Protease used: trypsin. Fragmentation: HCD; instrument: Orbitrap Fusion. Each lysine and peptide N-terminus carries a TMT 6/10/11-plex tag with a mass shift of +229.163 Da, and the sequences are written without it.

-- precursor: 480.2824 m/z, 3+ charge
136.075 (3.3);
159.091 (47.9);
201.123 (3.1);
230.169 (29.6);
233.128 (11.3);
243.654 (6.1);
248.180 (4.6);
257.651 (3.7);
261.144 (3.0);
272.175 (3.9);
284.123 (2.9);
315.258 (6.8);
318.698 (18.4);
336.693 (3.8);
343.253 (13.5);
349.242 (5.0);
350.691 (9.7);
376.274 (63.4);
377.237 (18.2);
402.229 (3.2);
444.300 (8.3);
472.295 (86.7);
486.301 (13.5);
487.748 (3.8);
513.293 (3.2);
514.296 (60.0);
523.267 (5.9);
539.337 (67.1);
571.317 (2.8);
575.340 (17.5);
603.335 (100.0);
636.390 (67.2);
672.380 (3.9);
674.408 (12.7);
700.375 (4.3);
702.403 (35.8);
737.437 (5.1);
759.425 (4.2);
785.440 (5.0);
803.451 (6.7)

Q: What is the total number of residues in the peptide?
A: Length: 8 residues.

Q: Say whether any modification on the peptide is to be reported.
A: No, none.

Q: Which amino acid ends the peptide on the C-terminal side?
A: K, lysine.

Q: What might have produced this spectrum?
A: LEMVTPYK 99%

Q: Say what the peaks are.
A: 603.335 b3; 472.295 b2; 636.390 y3; 539.337 y2; 376.274 y1; 702.403 b4; 230.169 tag ion; 318.698 y3 2+; 575.340 a3; 343.253 b1; 674.408 a4; 444.300 a2; 315.258 a1; 803.451 b5; 737.437 y4; 785.440 b5-H2O; 136.075 imm. Y; 201.123 VT internal

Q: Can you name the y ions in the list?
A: y1, y2, y3 and y4.

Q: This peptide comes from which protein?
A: Ubiquinone biosynthesis protein COQ9, mitochondrial (Coq9, Q8MKN0), residues 197 to 204.

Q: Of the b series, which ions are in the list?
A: b1, b2, b3, b4 and b5.